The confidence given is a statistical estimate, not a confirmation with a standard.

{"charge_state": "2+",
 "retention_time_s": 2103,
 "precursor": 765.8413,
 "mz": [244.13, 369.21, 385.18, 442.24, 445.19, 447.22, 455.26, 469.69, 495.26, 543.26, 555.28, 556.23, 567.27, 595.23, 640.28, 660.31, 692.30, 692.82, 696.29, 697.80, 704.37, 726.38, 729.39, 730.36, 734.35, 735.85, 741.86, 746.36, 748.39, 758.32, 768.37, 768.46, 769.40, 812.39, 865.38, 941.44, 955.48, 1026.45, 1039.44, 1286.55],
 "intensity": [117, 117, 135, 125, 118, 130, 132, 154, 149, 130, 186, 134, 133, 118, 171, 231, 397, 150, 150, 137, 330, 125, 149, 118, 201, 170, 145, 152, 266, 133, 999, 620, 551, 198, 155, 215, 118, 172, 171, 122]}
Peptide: FPESEENQYLM[Oxidation]K
ID confidence: 90%
Theoretical neutral mass: 1529.6708 Da
Precursor error: -1.8 ppm
Matched intensity: 14%
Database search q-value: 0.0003
Residues the ladder does not order: E3-E5, N7-K12
Identified fragments: y6 (812.39), y7 (941.44), y10 (1286.55), y11²⁺ (692.30), y11-CH4SO²⁺ (660.31)

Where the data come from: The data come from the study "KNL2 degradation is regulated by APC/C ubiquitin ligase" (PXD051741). Sample species: Arabidopsis thaliana. Recorded for this sample: extract: IgG bead affinity purification, in-gel tryptic digest. The peptides come from proteins digested with trypsin. Mass spectrometer: maXis.